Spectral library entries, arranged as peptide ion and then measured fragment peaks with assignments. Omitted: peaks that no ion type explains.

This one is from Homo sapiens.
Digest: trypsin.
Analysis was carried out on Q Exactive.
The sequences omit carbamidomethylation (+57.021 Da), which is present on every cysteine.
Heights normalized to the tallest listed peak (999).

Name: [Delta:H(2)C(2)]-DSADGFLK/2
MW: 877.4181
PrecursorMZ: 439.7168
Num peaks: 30
114.055 134 a1
120.081 356 F immonium
129.102 379 y1-H2O
130.086 374 y1-NH3
142.050 59 b1
147.113 476 y1
177.102 56 internal-GF-CO
187.072 39 internal-AD
201.087 999 a2
205.097 28 internal-GF
211.071 633 b2-H2O
229.082 331 b2
242.186 100 y2-H2O
244.093 116 internal-ADG
260.197 417 y2
282.108 212 b3-H2O
300.119 89 b3
318.181 37 internal-GFL
320.124 277 internal-DGF
391.162 130 internal-ADGF
397.136 72 b4-H2O
407.264 47 y3
415.146 72 b4
433.209 41 internal-DGFL
454.158 84 b5-H2O
464.287 312 y4
472.168 121 b5
579.314 440 y5
632.343 35 y6-H2O
650.351 400 y6
Probability: 85%

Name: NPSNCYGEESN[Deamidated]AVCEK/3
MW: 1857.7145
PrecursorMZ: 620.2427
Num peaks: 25
129.102 95 y1-H2O
133.043 197 C(cam) immonium
136.076 990 Y immonium
147.113 179 y1
159.076 278 internal-GE-CO
187.072 507 internal-GE
195.076 110 b2-NH3
212.103 168 b2
258.145 156 y2-H2O
259.093 117 internal-EE
262.085 104 internal-CE-CO
276.156 202 y2
281.125 121 b3-H2O
290.080 209 internal-CE
299.135 144 b3
396.152 120 b4-NH3
413.178 169 b4
418.177 110 y3-H2O
436.186 999 y3
535.253 637 y4
573.210 486 b5
606.293 504 y5
721.321 645 y6
808.352 612 y7
937.396 154 y8
Probability: 99%